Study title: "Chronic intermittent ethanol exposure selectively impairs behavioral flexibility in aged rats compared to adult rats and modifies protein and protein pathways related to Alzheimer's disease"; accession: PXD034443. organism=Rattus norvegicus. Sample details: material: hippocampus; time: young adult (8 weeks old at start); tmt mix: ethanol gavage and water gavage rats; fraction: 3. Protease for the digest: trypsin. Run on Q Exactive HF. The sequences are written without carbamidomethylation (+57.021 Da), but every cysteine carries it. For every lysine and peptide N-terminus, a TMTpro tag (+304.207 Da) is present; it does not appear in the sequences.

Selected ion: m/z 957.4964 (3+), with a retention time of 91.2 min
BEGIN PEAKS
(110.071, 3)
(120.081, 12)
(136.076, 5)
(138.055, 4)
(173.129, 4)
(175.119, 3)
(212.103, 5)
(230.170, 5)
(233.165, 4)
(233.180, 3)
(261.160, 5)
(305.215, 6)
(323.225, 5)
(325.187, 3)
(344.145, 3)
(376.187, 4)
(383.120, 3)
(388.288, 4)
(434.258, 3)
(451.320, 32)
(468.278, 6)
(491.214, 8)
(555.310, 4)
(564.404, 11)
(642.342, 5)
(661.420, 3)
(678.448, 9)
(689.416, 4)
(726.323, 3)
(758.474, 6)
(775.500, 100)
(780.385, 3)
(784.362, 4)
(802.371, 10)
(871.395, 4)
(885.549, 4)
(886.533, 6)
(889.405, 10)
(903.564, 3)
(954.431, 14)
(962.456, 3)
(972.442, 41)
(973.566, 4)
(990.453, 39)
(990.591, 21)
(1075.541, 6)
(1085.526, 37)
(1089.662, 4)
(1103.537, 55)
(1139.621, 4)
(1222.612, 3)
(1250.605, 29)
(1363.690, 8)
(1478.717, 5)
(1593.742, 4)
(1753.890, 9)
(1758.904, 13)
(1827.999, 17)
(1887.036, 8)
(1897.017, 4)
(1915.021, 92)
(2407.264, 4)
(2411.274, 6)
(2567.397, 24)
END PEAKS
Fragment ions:
  451.320 y(1)
  564.404 y(2)
  678.448 y(3)
  775.500 y(4)
  903.564 y(5)
  990.591 y(6)
  1089.662 y(7)
  468.278 b(1)
  555.310 b(2)
  642.342 b(3)
  802.371 b(4)
  889.405 b(5)
  990.453 b(6)
  1103.537 b(7)
  1250.605 b(8)
  1363.690 b(9)
  1478.717 b(10)
  1593.742 b(11)
  661.420 y(3)-NH3
  758.474 y(4)-NH3
  886.533 y(5)-NH3
  973.566 y(6)-NH3
  784.362 b(4)-H2O
  871.395 b(5)-H2O
  972.442 b(6)-H2O
  1085.526 b(7)-H2O
  962.456 a(6)
  1075.541 a(7)
  1222.612 a(8)
  212.103 PN internal
  233.165 IF-CO internal
  261.160 IF internal
  325.187 PNL internal
  344.145 LDD internal
  376.187 FLD internal
  491.214 FLDD internal
  120.081 Imm-F
  136.076 Imm-Y
  305.215 intact tag
Sequence: YSSCSTIFLDDSTVSQPNLK [high, 99%]
Mods: only the fixed ones; Explained intensity: 68%; Neutral mass: 2869.467 Da